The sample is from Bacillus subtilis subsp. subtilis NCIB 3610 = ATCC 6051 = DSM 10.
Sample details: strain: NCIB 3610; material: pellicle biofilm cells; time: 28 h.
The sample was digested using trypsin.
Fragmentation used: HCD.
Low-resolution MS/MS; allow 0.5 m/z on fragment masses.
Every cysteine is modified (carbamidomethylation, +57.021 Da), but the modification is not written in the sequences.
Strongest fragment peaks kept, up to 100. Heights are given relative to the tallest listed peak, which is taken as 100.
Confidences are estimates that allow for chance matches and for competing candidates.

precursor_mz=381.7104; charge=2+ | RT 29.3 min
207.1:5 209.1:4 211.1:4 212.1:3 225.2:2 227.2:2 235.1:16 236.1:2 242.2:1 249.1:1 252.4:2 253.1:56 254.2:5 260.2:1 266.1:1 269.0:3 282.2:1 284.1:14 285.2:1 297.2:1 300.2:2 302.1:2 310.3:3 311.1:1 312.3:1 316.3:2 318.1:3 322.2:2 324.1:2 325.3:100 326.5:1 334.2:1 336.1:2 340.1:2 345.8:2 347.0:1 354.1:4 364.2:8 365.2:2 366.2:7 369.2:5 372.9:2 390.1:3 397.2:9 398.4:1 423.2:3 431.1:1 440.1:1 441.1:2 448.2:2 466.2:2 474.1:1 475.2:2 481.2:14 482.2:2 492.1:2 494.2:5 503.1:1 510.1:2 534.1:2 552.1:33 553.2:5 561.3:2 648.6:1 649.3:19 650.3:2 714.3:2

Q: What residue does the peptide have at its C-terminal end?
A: Residue: histidine (H).

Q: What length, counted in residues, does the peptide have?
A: 7 residues.

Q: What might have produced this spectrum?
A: LPADLPH
Chance of being right: 99%
Also possible: -

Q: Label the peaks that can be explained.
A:
253.1 → y2
366.2 → y3
481.2 → y4
552.1 → y5
649.3 → y6
325.3 → y6^2+
211.1 → b2
397.2 → b4
235.1 → y2-H2O
369.2 → a4
482.2 → y4 isotope
553.2 → y5 isotope
650.3 → y6 isotope